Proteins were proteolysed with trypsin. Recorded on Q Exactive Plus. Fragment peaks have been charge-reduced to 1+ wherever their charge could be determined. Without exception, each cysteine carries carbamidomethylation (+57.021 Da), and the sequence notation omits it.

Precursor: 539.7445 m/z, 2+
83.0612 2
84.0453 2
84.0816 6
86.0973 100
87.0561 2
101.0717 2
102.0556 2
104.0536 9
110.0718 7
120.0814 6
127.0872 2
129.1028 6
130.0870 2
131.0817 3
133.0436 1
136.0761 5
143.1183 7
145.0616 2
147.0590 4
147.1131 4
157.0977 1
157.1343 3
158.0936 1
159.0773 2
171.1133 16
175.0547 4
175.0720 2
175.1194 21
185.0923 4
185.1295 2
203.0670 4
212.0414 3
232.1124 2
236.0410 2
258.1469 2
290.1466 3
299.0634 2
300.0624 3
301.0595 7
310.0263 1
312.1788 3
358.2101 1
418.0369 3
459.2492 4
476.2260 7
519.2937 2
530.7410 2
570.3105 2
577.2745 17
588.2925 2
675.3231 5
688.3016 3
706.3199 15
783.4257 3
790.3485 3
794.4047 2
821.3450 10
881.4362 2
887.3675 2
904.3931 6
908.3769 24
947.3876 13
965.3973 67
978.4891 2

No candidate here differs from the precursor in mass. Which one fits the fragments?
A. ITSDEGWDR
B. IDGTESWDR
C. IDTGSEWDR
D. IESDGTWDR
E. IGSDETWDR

IGSDETWDR, listed as E.

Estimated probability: 0.99
Interpreted peaks: 84.0453 imm. E-18; 86.0973 imm. L/I; 102.0556 imm. E; 143.1183 a2; 145.0616 internal-GS; 158.0936 y1-17; 171.1133 b2; 175.0720 internal-SD-28; 175.1194 y1; 203.0670 internal-SD; 258.1469 b3; 290.1466 y2; 476.2260 y3; 530.7410 prec-18^2+; 577.2745 y4; 688.3016 y5-18; 706.3199 y5; 821.3450 y6; 908.3769 y7; 947.3876 y8-18; 965.3973 y8